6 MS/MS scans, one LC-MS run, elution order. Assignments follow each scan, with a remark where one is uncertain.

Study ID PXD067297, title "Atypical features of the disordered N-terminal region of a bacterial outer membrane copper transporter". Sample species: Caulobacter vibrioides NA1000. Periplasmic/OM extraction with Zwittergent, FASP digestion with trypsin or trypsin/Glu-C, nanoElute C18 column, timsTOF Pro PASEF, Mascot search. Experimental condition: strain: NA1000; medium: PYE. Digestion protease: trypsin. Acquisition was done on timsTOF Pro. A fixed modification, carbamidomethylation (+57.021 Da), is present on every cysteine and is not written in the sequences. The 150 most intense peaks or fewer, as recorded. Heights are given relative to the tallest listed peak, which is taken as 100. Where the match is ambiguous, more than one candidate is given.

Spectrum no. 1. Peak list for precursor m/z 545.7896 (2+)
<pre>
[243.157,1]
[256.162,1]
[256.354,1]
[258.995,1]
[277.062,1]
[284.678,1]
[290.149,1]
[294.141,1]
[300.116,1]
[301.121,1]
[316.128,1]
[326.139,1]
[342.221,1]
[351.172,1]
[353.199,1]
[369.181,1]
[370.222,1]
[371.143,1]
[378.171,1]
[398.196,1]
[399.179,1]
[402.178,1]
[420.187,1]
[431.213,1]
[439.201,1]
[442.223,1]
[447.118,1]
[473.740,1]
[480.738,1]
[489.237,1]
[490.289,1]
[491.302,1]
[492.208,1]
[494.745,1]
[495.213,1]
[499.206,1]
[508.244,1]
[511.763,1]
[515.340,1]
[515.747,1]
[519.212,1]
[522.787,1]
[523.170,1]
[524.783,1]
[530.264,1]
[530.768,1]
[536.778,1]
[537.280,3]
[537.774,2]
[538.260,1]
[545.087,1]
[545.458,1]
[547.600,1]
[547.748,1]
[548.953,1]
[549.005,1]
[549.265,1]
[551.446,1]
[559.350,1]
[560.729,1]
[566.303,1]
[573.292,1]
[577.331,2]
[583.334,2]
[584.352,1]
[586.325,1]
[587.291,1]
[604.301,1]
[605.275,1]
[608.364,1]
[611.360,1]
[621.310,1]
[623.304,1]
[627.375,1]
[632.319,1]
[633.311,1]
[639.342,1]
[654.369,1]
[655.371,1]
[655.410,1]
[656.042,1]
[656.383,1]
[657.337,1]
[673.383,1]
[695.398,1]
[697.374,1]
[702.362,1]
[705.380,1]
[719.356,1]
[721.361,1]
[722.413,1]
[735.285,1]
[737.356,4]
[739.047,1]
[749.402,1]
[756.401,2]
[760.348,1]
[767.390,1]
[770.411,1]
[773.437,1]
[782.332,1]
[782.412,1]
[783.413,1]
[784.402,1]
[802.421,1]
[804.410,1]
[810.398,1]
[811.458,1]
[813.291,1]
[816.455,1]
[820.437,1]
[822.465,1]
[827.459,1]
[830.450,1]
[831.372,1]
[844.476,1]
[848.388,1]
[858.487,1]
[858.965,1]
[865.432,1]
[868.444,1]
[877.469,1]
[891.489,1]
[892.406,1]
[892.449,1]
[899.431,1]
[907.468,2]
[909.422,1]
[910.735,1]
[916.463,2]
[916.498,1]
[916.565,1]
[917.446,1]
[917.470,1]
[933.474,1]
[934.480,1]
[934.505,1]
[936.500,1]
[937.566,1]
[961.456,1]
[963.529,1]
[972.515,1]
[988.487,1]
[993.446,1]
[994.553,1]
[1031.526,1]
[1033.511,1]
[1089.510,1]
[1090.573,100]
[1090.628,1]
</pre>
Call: RGGVVNAFDR
Reliability: 90%
Next best: none close
Error: -3.0 ppm | Intensity explained: 67% | Species: Caulobacter vibrioides | Neutral mass: 1089.565 Da | Peptide ends: one end was not made by the enzyme
Fragment assignments: 243.16 [a3], 290.15 [y2], 353.20 [b4-NH3], 370.22 [b4], 420.19 [y3-NH3], 508.24 [y4], 536.78 [parent-H2O++], 537.28 [parent-NH3++], 566.30 [b6-NH3], 583.33 [b6], 605.28 [y5-NH3], 654.37 [b7], 655.37 [b7 M+1], 721.36 [y6], 784.40 [b8-NH3], 802.42 [y7-H2O], 820.44 [y7], 877.47 [y8], 899.43 [b9-NH3], 916.46 [b9], 917.45 [y9-NH3], 934.48 [y9], 1090.57 [parent]

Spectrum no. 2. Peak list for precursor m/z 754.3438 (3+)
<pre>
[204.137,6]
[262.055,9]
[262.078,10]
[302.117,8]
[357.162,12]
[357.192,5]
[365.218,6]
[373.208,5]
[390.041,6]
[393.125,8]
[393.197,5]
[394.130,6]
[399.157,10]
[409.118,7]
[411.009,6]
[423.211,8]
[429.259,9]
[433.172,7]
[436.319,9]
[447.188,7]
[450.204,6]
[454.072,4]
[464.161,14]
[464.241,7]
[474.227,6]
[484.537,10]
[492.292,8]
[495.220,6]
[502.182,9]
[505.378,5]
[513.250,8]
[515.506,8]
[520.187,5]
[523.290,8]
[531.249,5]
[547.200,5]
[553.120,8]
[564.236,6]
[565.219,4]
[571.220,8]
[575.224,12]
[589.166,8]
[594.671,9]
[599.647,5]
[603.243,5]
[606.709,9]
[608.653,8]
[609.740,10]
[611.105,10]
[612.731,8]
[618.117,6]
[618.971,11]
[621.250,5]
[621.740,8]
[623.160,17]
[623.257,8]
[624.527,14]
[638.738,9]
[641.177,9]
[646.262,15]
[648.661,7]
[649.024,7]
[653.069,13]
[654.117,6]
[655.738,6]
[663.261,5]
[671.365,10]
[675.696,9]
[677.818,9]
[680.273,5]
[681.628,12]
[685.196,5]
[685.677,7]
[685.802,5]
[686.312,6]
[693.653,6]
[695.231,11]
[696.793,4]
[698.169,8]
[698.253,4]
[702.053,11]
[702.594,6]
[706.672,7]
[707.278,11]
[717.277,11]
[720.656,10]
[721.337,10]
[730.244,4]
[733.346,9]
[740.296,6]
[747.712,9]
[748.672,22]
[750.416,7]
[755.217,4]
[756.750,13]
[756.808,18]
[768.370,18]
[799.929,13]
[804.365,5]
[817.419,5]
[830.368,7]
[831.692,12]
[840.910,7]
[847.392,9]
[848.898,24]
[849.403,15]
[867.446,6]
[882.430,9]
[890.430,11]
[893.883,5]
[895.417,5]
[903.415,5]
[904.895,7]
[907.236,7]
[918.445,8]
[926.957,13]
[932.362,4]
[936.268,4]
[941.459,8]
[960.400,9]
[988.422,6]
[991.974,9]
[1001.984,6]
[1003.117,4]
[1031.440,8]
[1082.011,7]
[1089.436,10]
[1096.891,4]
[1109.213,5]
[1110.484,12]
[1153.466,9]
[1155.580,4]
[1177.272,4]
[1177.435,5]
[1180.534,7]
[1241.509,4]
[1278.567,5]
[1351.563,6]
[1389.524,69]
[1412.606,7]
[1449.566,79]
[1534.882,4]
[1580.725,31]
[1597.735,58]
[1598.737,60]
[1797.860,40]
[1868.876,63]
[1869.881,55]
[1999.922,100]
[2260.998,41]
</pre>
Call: not identified
Neutral mass: 2260.010 Da

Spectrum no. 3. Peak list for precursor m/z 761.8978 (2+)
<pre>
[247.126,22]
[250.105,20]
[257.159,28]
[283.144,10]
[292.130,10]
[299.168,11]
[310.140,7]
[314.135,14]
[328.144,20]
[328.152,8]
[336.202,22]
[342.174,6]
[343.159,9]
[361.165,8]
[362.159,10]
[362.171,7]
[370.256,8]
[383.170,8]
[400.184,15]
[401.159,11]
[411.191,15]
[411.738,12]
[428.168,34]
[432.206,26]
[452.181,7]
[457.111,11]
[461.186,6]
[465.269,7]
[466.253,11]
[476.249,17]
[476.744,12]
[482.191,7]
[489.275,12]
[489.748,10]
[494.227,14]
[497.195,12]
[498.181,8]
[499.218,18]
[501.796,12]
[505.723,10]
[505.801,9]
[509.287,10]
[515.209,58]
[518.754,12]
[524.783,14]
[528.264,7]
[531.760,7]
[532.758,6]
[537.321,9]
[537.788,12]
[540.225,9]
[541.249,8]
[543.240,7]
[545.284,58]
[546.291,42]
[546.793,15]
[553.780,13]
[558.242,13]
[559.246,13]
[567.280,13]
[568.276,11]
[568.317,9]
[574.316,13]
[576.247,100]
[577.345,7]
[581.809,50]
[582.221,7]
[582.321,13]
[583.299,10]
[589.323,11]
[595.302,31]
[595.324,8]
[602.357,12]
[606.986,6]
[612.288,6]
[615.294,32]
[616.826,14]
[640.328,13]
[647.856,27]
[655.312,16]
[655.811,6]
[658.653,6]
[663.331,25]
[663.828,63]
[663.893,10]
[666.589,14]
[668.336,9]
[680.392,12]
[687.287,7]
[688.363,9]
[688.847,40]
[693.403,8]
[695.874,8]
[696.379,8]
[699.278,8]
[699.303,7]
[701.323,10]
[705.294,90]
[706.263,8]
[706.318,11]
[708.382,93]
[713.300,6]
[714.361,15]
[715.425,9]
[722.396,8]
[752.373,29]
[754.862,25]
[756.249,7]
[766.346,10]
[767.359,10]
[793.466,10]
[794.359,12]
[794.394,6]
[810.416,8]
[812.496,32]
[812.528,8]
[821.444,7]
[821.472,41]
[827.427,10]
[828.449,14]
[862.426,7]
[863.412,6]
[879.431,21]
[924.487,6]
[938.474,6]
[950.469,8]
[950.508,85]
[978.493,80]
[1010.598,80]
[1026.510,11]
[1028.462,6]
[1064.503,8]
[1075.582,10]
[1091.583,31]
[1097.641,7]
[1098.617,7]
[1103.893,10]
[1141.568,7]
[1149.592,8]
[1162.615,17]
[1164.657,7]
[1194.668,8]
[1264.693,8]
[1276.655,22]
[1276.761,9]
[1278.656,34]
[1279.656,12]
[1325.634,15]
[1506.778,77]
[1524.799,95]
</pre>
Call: AIASGHNDLVIAGGVE
Reliability: 80%
Next best: anything else, 20%
Neutral mass: 1521.781 Da
Fragment assignments: 247.13 [y2], 343.16 [y4-H2O], 361.17 [y4], 432.21 [y5], 489.75 [b10++], 537.79 [b11-NH3++], 545.28 [y6], 546.29 [y6 M+1], 553.78 [y11-NH3++], 581.81 [b12++], 688.36 [b15++], 766.35 [b8], 879.43 [b9], 978.49 [b10], 1091.58 [b11], 1162.62 [b12], 1276.66 [b14]

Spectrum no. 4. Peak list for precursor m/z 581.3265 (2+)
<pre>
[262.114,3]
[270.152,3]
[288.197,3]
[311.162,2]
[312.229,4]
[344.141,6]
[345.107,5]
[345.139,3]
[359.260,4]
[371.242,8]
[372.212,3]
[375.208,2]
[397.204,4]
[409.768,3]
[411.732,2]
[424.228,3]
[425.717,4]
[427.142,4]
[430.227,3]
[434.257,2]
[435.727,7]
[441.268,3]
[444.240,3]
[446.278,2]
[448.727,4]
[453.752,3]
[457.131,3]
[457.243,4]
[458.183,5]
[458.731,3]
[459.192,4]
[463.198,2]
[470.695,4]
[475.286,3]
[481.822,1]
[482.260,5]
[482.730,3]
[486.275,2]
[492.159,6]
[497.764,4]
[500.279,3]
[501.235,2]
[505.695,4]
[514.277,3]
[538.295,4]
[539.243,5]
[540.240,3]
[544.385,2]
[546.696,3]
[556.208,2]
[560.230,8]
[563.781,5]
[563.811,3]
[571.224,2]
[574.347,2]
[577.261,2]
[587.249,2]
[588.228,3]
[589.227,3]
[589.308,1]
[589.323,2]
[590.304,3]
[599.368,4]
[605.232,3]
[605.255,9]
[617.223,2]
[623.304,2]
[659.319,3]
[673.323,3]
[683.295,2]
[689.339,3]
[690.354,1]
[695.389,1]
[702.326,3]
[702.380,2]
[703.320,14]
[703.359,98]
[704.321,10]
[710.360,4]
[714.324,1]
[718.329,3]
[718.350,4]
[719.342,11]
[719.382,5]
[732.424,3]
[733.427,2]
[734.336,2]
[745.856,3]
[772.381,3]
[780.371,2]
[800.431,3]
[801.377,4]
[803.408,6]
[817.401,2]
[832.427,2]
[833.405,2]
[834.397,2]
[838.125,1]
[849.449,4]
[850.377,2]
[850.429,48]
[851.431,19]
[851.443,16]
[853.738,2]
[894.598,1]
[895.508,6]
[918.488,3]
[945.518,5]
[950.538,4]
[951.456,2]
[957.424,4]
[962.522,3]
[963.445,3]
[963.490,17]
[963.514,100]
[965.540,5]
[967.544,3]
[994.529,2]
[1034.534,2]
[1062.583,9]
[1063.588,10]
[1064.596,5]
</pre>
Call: VVIFNDN(+0.98)LVK
Reliability: 90%
Next best: VVIFN(+0.98)DNLVK, 10%
Error: -4.9 ppm | Intensity explained: 46% | Species: Caulobacter vibrioides | Neutral mass: 1160.638 Da
Fragment assignments (first sequence): 312.23 [b3], 345.11 [int(NDN(+0.98))], 359.26 [y3], 425.72 [y7++], 482.26 [y8++], 589.32 [y5], 703.36 [y6], 803.41 [b7], 832.43 [y7-H2O], 833.41 [y7-NH3], 850.43 [y7], 851.43 [y7 M+1], 945.52 [y8-H2O], 963.51 [y8], 1062.58 [y9], 1063.59 [y9 M+1], 1064.60 [y9 M+2]

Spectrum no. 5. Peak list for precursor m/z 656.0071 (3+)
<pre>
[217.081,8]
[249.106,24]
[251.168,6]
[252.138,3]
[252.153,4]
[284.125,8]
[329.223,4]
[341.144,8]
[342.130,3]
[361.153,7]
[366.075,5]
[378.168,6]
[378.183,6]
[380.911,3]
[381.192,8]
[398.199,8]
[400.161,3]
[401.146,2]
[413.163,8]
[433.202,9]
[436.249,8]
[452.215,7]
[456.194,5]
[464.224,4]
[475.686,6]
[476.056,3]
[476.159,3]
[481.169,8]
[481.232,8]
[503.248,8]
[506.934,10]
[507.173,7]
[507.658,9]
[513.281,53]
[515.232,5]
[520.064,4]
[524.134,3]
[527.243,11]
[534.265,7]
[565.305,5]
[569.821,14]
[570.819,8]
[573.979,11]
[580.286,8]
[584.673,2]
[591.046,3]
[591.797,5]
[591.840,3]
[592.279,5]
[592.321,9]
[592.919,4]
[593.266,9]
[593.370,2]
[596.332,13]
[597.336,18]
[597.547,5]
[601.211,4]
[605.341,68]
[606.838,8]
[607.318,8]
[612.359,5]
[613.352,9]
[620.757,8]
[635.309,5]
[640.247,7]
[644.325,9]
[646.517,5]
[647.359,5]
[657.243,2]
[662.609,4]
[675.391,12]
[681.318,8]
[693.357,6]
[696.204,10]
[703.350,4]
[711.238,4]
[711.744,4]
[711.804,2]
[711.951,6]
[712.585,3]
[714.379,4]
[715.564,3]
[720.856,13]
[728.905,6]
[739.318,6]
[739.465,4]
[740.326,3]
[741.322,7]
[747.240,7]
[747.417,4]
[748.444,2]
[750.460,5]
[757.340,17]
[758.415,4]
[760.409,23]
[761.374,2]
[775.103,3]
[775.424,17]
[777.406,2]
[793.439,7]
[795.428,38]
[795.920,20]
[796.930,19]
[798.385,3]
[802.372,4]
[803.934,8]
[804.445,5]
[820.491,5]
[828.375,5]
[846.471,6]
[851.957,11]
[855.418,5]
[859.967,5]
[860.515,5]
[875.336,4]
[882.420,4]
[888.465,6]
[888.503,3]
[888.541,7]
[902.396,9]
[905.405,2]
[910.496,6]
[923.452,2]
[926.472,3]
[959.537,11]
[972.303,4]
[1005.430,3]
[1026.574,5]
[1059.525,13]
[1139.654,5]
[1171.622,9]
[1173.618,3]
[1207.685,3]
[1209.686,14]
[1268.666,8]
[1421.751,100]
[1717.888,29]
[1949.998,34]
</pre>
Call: HILFTYLHLAPDPAQTE
Reliability: 99%
Next best: none close
Error: -0.1 ppm | Intensity explained: 36% | Species: Caulobacter vibrioides | Neutral mass: 1964.999 Da | Peptide ends: one end was not made by the enzyme
Fragment assignments: 249.11 [y2], 284.13 [int(APD)], 513.28 [b8++], 527.24 [y5-H2O], 569.82 [b9++], 596.33 [b10-H2O++], 605.34 [b10++], 612.36 [b5], 739.32 [y7-H2O], 740.33 [y7-H2O M+1], 747.42 [a6], 757.34 [y7], 775.42 [b6], 795.43 [b14++], 828.38 [y8], 888.50 [b7], 923.45 [y9-H2O], 1209.69 [b10], 1421.75 [b12], 1717.89 [b15]

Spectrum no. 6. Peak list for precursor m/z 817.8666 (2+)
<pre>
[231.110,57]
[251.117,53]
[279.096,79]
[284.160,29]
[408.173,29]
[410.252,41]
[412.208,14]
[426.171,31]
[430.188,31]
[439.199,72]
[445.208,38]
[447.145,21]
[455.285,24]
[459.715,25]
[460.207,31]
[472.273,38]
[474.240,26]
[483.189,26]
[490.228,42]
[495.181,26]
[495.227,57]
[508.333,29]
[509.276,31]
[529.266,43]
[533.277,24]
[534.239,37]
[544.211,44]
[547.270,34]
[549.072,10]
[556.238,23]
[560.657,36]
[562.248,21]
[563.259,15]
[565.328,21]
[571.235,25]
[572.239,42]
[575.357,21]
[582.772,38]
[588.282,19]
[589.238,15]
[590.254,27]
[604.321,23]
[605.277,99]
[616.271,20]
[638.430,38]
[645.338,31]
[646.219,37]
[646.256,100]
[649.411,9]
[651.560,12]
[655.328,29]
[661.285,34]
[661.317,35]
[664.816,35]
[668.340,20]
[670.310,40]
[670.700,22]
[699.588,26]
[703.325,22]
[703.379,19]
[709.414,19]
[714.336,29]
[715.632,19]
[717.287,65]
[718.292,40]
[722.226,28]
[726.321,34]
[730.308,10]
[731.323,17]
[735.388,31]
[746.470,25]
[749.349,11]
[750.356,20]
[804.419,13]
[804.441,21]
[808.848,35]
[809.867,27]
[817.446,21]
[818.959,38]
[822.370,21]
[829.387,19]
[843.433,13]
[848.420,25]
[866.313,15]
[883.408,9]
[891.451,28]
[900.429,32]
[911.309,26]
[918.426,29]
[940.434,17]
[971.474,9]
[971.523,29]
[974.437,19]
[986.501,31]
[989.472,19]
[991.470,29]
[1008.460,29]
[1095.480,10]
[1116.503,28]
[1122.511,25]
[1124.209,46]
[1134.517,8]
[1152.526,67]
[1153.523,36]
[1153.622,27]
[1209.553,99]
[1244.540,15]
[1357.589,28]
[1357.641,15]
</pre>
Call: VGGGDGFASGLAYGFME
Reliability: 80%
Next best: anything else, 20%
Neutral mass: 1633.719 Da
Fragment assignments: 279.10 [y2], 426.17 [y3], 439.20 [int(AYGF)], 483.19 [y4], 572.24 [b7-H2O], 590.25 [b7], 646.26 [y5], 661.29 [b8], 717.29 [y6], 718.29 [y6 M+1], 730.31 [b9-H2O], 808.85 [parent-H2O++], 900.43 [b11-H2O], 918.43 [b11], 974.44 [y9], 989.47 [b12], 1134.52 [b13-H2O], 1152.53 [b13], 1153.52 [b13 M+1], 1209.55 [b14]